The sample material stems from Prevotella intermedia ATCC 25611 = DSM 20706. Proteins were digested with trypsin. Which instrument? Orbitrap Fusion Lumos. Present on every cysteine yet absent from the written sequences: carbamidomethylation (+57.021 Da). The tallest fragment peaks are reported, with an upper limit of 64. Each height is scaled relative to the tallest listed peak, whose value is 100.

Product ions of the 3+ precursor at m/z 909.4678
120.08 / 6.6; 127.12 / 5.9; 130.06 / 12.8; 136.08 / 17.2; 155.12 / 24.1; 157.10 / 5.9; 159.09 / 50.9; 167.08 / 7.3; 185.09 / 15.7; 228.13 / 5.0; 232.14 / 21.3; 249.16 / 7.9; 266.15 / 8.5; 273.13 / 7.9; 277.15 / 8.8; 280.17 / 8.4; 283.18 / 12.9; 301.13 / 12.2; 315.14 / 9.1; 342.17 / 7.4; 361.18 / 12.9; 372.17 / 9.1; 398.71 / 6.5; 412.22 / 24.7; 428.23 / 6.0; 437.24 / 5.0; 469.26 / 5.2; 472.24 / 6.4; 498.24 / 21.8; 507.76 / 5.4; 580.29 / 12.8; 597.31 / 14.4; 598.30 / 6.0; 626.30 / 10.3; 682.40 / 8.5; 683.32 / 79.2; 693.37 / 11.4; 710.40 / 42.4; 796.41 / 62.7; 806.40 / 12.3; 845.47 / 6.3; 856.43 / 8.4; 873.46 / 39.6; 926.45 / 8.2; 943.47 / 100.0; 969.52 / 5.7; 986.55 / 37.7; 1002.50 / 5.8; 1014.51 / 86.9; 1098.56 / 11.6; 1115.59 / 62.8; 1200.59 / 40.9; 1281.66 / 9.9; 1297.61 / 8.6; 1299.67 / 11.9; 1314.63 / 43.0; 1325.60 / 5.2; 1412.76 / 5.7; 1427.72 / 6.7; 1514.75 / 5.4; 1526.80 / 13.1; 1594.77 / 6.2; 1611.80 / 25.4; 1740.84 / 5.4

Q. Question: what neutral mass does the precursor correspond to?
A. From (m/z − 1.00728) × 3 we get 2725.382 Da.

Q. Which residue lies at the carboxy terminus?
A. R, that is, arginine.

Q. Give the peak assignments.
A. 232.14: y2 +GR | 361.18: y3 +E | 498.24: y4 +H | 626.30: y5 +Q | 683.32: y6 +G | 342.17: y6++ | 796.41: y7 +L | 398.71: y7++ | 943.47: y8 +F | 472.24: y8++ | 1014.51: y9 +A | 507.76: y9++ | 1200.59: y10 +W | 1314.63: y11 +N | 1427.72: y12 +I | 1514.75: y13 +S | 1611.80: y14 +P | 806.40: y14++ | 1740.84: y15 +E | 155.12: b1 +[+26.0157]-K | 283.18: b2 +Q | 469.26: b3 +W | 597.31: b4 +Q | 710.40: b5 +I | 873.46: b6 +Y | 437.24: b6++ | 986.55: b7 +I | 1115.59: b8 +E | 1299.67: b10 +PS | 1412.76: b11 +I | 1526.80: b12 +N | 926.45: y8-NH3 | 1297.61: y11-NH3 | 1594.77: y14-NH3 | 266.15: b2-NH3 | 580.29: b4-NH3 | 693.37: b5-NH3 | 856.43: b6-NH3 | 428.23: b6-H2O++ | 969.52: b7-NH3 | 1098.56: b8-NH3 | 1281.66: b10-H2O | 127.12: a1 | 682.40: a5 | 845.47: a6 | 157.10: internal-PS-CO | 167.08: internal-PS-H2O | 185.09: internal-PS | 228.13: internal-IN | 249.16: internal-IY-CO | 273.13: internal-NW-CO | 277.15: internal-IY | 301.13: internal-NW | 315.14: internal-QW | 372.17: internal-NWA | 412.22: internal-PSIN | 120.08: Imm-F | 136.08: Imm-Y | 159.09: Imm-W

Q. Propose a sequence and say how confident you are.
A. [+26.0157]-KQWQIYIEPSINWAFLGQHEGR 0.90

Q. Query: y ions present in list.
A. y2, y3, y4, y5, y6, y7, y8, y9, y10, y11, y12, y13, y14 and y15.

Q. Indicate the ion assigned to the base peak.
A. The peak at m/z 943.47 is assigned to y8, which represents the last 8 residues (FLGQHEGR), charge 1+.

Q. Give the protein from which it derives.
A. Major outer membrane protein OmpA (PI172_1321, A0AAD1F7C5), residues 183 to 204; number of other genes with the same peptide: 11.

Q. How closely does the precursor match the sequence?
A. The theoretical value, m/z 909.4661, yields a relative error of +1.9 ppm.